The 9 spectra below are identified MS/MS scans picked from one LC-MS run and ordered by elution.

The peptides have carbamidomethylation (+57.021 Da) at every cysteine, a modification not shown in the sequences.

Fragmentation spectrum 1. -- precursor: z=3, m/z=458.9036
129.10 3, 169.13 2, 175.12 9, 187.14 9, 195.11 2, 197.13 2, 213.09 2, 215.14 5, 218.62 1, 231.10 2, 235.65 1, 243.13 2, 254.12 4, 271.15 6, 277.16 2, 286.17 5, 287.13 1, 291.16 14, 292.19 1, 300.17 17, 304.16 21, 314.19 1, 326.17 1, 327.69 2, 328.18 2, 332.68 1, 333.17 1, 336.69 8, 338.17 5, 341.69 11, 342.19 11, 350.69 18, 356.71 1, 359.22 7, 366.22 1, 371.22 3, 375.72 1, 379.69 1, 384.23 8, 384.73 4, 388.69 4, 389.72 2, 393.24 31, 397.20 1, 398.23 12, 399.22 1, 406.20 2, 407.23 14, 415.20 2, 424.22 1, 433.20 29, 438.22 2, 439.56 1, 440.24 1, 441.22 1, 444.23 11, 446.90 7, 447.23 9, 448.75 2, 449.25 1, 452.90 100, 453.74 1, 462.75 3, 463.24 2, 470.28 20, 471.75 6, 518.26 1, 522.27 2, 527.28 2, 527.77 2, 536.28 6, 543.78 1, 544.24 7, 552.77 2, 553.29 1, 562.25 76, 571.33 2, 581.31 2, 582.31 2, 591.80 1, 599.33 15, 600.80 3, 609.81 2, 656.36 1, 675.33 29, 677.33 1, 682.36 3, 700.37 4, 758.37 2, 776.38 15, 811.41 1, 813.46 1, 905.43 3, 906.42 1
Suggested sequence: NRAKETLEEER
Assignment confidence: very high, 99%
Molecular formula: C55H95N19O22
Theoretical neutral mass: 1373.6899 Da
Share of listed intensity explained: 78%
Cleavages seen: 9 of 10
Assigned peaks: 175.12 [y1]; 304.16 [y2]; 433.20 [y3]; 562.25 [y4]; 675.33 [y5]; 338.17 [y5++]; 776.38 [y6]; 388.69 [y6++]; 905.43 [y7]; 552.77 [y9++]; 271.15 [b2]; 342.19 [b3]; 470.28 [b4]; 235.65 [b4++]; 599.33 [b5]; 300.17 [b5++]; 700.37 [b6]; 350.69 [b6++]; 813.46 [b7]; 407.23 [b7++]; 471.75 [b8++]; 536.28 [b9++]; 600.80 [b10++]; 287.13 [y2-NH3]; 415.20 [y3-H2O]; 544.24 [y4-H2O]; 758.37 [y6-H2O]; 379.69 [y6-H2O++]; 543.78 [y9-H2O++]; 254.12 [b2-NH3]; 581.31 [b5-H2O]; 582.31 [b5-NH3]; 291.16 [b5-H2O++]; 682.36 [b6-H2O]; 341.69 [b6-H2O++]; 398.23 [b7-H2O++]; 462.75 [b8-H2O++]; 463.24 [b8-NH3++]; 527.28 [b9-H2O++]; 591.80 [b10-H2O++]; 314.19 [a3]; 571.33 [a5]; 452.90 [prec-H2O+++]; 187.14 [int. TL-CO]; 197.13 [int. TL-H2O]; 213.09 [int. ET-H2O]; 215.14 [int. TL]; 231.10 [int. ET]; 243.13 [int. LE]

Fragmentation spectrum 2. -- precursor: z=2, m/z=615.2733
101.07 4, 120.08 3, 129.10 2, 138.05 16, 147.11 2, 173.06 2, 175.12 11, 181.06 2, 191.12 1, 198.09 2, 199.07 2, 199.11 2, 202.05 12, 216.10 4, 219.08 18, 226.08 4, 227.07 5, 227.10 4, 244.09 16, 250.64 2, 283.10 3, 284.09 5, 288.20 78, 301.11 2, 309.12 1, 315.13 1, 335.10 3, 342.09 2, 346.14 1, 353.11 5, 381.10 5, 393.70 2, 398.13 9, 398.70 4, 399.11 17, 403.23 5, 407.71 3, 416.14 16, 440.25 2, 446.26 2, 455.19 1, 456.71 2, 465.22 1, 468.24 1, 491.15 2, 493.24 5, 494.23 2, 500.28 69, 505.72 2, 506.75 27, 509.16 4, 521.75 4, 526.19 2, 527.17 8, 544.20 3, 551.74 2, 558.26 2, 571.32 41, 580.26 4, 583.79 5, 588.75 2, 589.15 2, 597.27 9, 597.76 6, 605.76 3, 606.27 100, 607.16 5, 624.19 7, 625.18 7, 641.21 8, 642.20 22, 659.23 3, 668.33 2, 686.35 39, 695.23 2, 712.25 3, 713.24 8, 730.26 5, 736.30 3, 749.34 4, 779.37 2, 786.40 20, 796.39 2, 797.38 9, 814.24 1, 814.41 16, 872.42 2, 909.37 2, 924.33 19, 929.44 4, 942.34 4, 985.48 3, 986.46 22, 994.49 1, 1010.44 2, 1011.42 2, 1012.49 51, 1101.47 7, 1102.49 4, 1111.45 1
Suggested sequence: QDGDQDAPDIR
Assignment confidence: very high, 99%
Molecular formula: C48H76N16O22
Theoretical neutral mass: 1228.5320 Da
Share of listed intensity explained: 67%
Cleavages seen: 10 of 10
Assigned peaks: 175.12 [y1]; 288.20 [y2]; 403.23 [y3]; 500.28 [y4]; 571.32 [y5]; 686.35 [y6]; 814.41 [y7]; 407.71 [y7++]; 929.44 [y8]; 465.22 [y8++]; 986.46 [y9]; 1101.47 [y10]; 244.09 [b2]; 301.11 [b3]; 416.14 [b4]; 544.20 [b5]; 659.23 [b6]; 730.26 [b7]; 942.34 [b9]; 668.33 [y6-H2O]; 796.39 [y7-H2O]; 797.38 [y7-NH3]; 398.70 [y7-H2O++]; 456.71 [y8-NH3++]; 226.08 [b2-H2O]; 227.07 [b2-NH3]; 283.10 [b3-H2O]; 284.09 [b3-NH3]; 398.13 [b4-H2O]; 399.11 [b4-NH3]; 526.19 [b5-H2O]; 527.17 [b5-NH3]; 641.21 [b6-H2O]; 642.20 [b6-NH3]; 712.25 [b7-H2O]; 713.24 [b7-NH3]; 924.33 [b9-H2O]; 101.07 [a1]; 216.10 [a2]; 606.27 [prec-H2O++]; 173.06 [int. DG]; 315.13 [int. QDA]

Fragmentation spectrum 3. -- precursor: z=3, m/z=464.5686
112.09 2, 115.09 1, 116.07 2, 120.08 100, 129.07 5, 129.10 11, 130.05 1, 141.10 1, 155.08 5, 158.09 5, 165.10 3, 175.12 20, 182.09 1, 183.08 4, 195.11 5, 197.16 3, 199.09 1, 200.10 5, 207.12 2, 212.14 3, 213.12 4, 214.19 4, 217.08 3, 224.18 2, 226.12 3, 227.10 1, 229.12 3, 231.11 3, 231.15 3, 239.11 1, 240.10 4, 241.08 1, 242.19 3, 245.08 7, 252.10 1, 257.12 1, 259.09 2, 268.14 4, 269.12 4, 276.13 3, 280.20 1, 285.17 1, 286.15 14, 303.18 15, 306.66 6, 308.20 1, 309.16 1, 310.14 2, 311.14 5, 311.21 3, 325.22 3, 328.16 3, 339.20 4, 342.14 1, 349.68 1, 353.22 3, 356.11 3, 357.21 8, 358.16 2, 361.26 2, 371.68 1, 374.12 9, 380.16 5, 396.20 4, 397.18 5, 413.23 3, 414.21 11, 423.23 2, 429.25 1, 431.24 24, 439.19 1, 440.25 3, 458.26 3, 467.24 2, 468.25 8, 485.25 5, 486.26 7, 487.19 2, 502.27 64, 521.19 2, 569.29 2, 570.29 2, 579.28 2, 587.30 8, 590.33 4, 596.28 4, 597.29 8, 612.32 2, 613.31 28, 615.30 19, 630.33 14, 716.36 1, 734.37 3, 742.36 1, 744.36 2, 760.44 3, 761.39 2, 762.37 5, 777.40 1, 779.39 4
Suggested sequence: KLDEEFQAQQR
Assignment confidence: very high, 99%
Molecular formula: C59H94N18O21
Theoretical neutral mass: 1390.6841 Da
Share of listed intensity explained: 73%
Cleavages seen: 9 of 10
Assigned peaks: 175.12 [y1]; 303.18 [y2]; 431.24 [y3]; 502.27 [y4]; 630.33 [y5]; 777.40 [y6]; 242.19 [b2]; 357.21 [b3]; 486.26 [b4]; 615.30 [b5]; 762.37 [b6]; 158.09 [y1-NH3]; 285.17 [y2-H2O]; 286.15 [y2-NH3]; 413.23 [y3-H2O]; 414.21 [y3-NH3]; 485.25 [y4-NH3]; 613.31 [y5-NH3]; 224.18 [b2-H2O]; 339.20 [b3-H2O]; 468.25 [b4-H2O]; 597.29 [b5-H2O]; 744.36 [b6-H2O]; 214.19 [a2]; 458.26 [a4]; 587.30 [a5]; 734.37 [a6]; 200.10 [int. QA]; 217.08 [int. DE-CO]; 229.12 [int. LD]; 241.08 [int. EE-H2O]; 245.08 [int. DE]; 257.12 [int. QQ]; 259.09 [int. EE]; 276.13 [int. FQ]; 328.16 [int. QAQ]; 356.11 [int. DEE-H2O]; 358.16 [int. LDE]; 374.12 [int. DEE]; 521.19 [int. DEEF]; 112.09 [imm R-NH3]; 120.08 [imm F]

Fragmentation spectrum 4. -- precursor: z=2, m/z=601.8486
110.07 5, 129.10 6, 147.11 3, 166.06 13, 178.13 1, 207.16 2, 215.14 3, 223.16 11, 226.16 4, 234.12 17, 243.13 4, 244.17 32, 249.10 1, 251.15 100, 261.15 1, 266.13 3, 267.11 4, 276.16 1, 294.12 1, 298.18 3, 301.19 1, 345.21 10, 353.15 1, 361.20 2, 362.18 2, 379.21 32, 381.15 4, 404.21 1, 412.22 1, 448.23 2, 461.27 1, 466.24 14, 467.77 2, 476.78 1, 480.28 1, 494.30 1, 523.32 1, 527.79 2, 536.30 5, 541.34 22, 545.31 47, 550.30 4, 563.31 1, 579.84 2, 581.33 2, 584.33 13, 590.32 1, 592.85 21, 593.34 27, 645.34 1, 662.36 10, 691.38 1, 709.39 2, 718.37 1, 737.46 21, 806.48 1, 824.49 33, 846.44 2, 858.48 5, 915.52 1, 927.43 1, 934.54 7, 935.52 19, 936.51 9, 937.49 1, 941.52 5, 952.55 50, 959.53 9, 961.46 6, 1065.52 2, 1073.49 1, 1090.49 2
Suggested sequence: LHQSPVPVTPK
Assignment confidence: very high, 99%
Molecular formula: C55H91N15O15
Theoretical neutral mass: 1201.6819 Da
Share of listed intensity explained: 78%
Cleavages seen: 8 of 10
Assigned peaks: 147.11 [y1]; 244.17 [y2]; 345.21 [y3]; 541.34 [y5]; 737.46 [y7]; 824.49 [y8]; 952.55 [y9]; 476.78 [y9++]; 545.31 [y10++]; 251.15 [b2]; 379.21 [b3]; 466.24 [b4]; 662.36 [b6]; 858.48 [b8]; 959.53 [b9]; 129.10 [y1-H2O]; 226.16 [y2-H2O]; 523.32 [y5-H2O]; 806.48 [y8-H2O]; 934.54 [y9-H2O]; 935.52 [y9-NH3]; 467.77 [y9-H2O++]; 536.30 [y10-H2O++]; 361.20 [b3-H2O]; 362.18 [b3-NH3]; 448.23 [b4-H2O]; 645.34 [b6-NH3]; 941.52 [b9-H2O]; 223.16 [a2]; 592.85 [prec-H2O++]; 266.13 [int. HQ]; 298.18 [int. PVT]; 412.22 [int. QSPV]; 494.30 [int. PVPVT]; 110.07 [imm H]

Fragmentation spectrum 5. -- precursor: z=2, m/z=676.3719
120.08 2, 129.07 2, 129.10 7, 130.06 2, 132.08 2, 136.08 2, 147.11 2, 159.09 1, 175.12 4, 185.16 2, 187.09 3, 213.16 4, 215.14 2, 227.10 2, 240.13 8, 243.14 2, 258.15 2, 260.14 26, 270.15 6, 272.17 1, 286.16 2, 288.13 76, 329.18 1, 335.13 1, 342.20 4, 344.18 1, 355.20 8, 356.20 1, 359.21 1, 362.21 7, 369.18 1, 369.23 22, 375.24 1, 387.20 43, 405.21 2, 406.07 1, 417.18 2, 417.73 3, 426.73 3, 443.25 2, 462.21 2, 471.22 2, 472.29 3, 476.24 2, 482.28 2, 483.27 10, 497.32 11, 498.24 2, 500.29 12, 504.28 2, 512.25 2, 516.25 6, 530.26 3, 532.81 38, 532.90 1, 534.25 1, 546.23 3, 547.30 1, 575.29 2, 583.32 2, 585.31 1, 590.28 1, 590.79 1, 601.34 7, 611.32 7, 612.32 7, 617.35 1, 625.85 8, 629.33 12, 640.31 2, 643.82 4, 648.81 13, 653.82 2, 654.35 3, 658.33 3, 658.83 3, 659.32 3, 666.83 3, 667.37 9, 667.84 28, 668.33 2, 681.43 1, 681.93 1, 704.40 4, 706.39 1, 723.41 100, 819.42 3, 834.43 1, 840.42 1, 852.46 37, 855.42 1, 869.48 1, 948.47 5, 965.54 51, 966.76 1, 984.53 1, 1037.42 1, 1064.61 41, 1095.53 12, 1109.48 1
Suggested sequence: TWVLEPEKPPR
Assignment confidence: very high, 99%
Molecular formula: C63H98N16O17
Theoretical neutral mass: 1350.7296 Da
Share of listed intensity explained: 76%
Cleavages seen: 9 of 10
Assigned peaks: 175.12 [y1]; 272.17 [y2]; 369.23 [y3]; 497.32 [y4]; 723.41 [y6]; 362.21 [y6++]; 852.46 [y7]; 426.73 [y7++]; 965.54 [y8]; 483.27 [y8++]; 1064.61 [y9]; 532.81 [y9++]; 625.85 [y10++]; 288.13 [b2]; 387.20 [b3]; 500.29 [b4]; 629.33 [b5]; 855.42 [b7]; 706.39 [y6-NH3]; 417.73 [y7-H2O++]; 482.28 [b4-H2O]; 611.32 [b5-H2O]; 260.14 [a2]; 359.21 [a3]; 472.29 [a4]; 601.34 [a5]; 667.37 [prec-H2O++]; 185.16 [int. VL-CO]; 213.16 [int. VL]; 215.14 [int. LE-CO]; 227.10 [int. EP]; 240.13 [int. EK-H2O]; 243.14 [int. LE]; 258.15 [int. EK]; 286.16 [int. WV]; 342.20 [int. VLE]; 355.20 [int. PEK]; 159.09 [imm W]

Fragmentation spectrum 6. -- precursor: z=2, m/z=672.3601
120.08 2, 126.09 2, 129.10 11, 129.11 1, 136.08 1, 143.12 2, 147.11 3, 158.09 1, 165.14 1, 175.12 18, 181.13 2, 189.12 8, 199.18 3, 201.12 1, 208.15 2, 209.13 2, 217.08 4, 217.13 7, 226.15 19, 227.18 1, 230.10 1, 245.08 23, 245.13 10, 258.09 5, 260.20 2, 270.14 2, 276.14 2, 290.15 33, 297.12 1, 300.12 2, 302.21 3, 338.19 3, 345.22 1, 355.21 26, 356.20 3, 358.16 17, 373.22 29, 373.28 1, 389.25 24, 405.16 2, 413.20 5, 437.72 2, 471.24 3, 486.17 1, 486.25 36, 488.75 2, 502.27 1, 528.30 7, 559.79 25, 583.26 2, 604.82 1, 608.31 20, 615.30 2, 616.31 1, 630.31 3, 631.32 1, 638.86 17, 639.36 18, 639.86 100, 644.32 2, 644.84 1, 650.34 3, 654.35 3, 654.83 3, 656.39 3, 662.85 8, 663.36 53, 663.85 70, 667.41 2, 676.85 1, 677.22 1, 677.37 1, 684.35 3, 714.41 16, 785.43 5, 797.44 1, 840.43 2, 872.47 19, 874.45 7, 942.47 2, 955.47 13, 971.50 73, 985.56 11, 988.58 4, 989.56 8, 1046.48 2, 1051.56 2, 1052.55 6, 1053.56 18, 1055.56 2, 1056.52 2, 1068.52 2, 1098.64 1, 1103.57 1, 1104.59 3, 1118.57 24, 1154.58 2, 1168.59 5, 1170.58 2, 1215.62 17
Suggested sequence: KPFPCPLDTLR
Assignment confidence: very high, 99%
Molecular formula: C61H98N16O16S
Theoretical neutral mass: 1342.7067 Da
Share of listed intensity explained: 55%
Cleavages seen: 8 of 10
Assigned peaks: 175.12 [y1]; 389.25 [y3]; 714.41 [y6]; 874.45 [y7]; 437.72 [y7++]; 971.50 [y8]; 486.25 [y8++]; 1118.57 [y9]; 559.79 [y9++]; 1215.62 [y10]; 608.31 [y10++]; 226.15 [b2]; 373.22 [b3]; 630.31 [b5]; 955.47 [b8]; 1056.52 [b9]; 158.09 [y1-NH3]; 208.15 [b2-H2O]; 209.13 [b2-NH3]; 355.21 [b3-H2O]; 663.36 [prec-H2O++]; 663.85 [prec-NH3++]; 217.08 [int. DT]; 217.13 [int. PF-CO]; 230.10 [int. PC-CO]; 245.13 [int. PF]; 258.09 [int. PC]; 405.16 [int. FPC]; 583.26 [int. PCPLD]; 120.08 [imm F]; 129.11 [imm R]

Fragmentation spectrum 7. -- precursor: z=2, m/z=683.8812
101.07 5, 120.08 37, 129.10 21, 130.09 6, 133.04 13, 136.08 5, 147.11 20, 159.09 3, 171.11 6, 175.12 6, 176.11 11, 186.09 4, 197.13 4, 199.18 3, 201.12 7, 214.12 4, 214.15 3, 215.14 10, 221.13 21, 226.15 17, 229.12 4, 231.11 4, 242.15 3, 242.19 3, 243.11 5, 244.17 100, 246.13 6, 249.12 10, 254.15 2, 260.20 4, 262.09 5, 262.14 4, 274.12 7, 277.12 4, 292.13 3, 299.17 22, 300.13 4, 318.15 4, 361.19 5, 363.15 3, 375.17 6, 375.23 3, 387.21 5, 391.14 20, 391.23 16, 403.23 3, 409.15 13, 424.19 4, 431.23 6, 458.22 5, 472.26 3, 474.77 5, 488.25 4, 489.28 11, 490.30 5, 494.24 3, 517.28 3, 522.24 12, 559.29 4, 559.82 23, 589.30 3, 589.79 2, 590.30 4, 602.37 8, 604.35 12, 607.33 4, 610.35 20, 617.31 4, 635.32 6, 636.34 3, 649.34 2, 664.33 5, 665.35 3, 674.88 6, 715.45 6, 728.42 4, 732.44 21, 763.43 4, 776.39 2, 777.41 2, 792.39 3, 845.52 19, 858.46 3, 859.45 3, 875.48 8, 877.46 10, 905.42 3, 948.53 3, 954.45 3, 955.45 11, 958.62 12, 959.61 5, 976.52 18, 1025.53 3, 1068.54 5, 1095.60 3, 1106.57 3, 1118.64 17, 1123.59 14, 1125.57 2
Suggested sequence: FTCLLKNVFPK
Assignment confidence: very high, 99%
Molecular formula: C65H103N15O15S
Theoretical neutral mass: 1365.7479 Da
Share of listed intensity explained: 68%
Cleavages seen: 10 of 10
Assigned peaks: 147.11 [y1]; 244.17 [y2]; 391.23 [y3]; 490.30 [y4]; 604.35 [y5]; 732.44 [y6]; 845.52 [y7]; 958.62 [y8]; 1118.64 [y9]; 559.82 [y9++]; 610.35 [y10++]; 249.12 [b2]; 409.15 [b3]; 522.24 [b4]; 635.32 [b5]; 877.46 [b7]; 976.52 [b8]; 1123.59 [b9]; 129.10 [y1-H2O]; 130.09 [y1-NH3]; 226.15 [y2-H2O]; 231.11 [b2-H2O]; 391.14 [b3-H2O]; 617.31 [b5-H2O]; 859.45 [b7-H2O]; 1106.57 [b9-NH3]; 221.13 [a2]; 494.24 [a4]; 607.33 [a5]; 948.53 [a8]; 1095.60 [a9]; 214.12 [int. NV]; 242.19 [int. LK]; 246.13 [int. CL-CO]; 262.09 [int. TC]; 274.12 [int. CL]; 361.19 [int. NVF]; 375.17 [int. TCL]; 387.21 [int. CLL]; 488.25 [int. TCLL]; 489.28 [int. KNVF]; 120.08 [imm F]; 133.04 [imm C(cam)]

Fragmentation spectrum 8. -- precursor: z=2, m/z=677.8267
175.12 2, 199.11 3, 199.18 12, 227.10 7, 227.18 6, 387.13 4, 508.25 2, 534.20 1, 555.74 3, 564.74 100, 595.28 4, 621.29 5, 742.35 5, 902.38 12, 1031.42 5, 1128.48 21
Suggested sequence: ILPECFSFADR
Assignment confidence: very high, 99%
Molecular formula: C61H91N15O18S
Theoretical neutral mass: 1353.6387 Da
Share of listed intensity explained: 100%
Cleavages seen: 8 of 10
Assigned peaks: 175.12 [y1]; 508.25 [y4]; 595.28 [y5]; 742.35 [y6]; 902.38 [y7]; 1031.42 [y8]; 1128.48 [y9]; 564.74 [y9++]; 621.29 [y10++]; 227.18 [b2]; 555.74 [y9-H2O++]; 199.18 [a2]; 199.11 [int. PE-CO]; 227.10 [int. PE]; 387.13 [int. PEC]; 534.20 [int. PECF]

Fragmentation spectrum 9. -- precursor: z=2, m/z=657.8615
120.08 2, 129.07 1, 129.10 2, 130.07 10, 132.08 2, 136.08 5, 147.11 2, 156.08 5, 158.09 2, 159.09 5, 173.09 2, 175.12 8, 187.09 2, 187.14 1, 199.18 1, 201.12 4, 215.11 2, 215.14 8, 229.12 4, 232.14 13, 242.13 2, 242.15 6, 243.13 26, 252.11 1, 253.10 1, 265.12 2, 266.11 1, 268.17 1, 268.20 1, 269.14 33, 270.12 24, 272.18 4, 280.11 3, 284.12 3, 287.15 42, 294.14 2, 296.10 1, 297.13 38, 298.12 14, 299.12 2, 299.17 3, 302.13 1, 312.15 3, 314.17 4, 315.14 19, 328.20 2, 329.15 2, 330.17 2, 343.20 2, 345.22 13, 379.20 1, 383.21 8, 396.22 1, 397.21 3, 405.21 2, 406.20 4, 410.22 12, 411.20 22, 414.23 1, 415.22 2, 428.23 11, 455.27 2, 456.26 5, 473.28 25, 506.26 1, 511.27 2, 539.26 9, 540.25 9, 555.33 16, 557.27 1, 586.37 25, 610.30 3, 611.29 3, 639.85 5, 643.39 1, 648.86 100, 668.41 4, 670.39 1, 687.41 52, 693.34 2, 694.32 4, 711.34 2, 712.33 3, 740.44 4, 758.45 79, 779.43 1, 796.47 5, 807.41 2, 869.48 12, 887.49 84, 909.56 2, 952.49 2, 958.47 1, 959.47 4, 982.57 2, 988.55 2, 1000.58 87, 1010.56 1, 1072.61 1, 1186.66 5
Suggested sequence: QWLEATIQLGR
Assignment confidence: very high, 99%
Molecular formula: C59H95N17O17
Theoretical neutral mass: 1313.7092 Da
Share of listed intensity explained: 77%
Cleavages seen: 10 of 10
Assigned peaks: 175.12 [y1]; 232.14 [y2]; 345.22 [y3]; 473.28 [y4]; 586.37 [y5]; 687.41 [y6]; 758.45 [y7]; 887.49 [y8]; 1000.58 [y9]; 1186.66 [y10]; 315.14 [b2]; 428.23 [b3]; 557.27 [b4]; 158.09 [y1-NH3]; 215.11 [y2-NH3]; 328.20 [y3-NH3]; 455.27 [y4-H2O]; 456.26 [y4-NH3]; 670.39 [y6-NH3]; 740.44 [y7-H2O]; 869.48 [y8-H2O]; 982.57 [y9-H2O]; 297.13 [b2-H2O]; 298.12 [b2-NH3]; 410.22 [b3-H2O]; 411.20 [b3-NH3]; 539.26 [b4-H2O]; 540.25 [b4-NH3]; 610.30 [b5-H2O]; 711.34 [b6-H2O]; 712.33 [b6-NH3]; 952.49 [b8-H2O]; 287.15 [a2]; 648.86 [prec-H2O++]; 173.09 [int. AT]; 187.14 [int. TI-CO]; 215.14 [int. TI]; 242.15 [int. IQ]; 284.12 [int. EAT-H2O]; 299.17 [int. QLG]; 302.13 [int. EAT]; 314.17 [int. LEA]; 343.20 [int. TIQ]; 414.23 [int. ATIQ]; 415.22 [int. LEAT]; 159.09 [imm W]
Likely also present: LEYLQIPPVSR (2+, m/z 657.87): 243.13 [b2]; 406.20 [b3]; 555.33 [y5]; 668.41 [y6]; 796.47 [y7]; 909.56 [y8]; 1072.61 [y9]

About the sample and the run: Conditions of this sample: run type: standard. The fragmentation method was HCD. Origin: chemical peptide synthesis.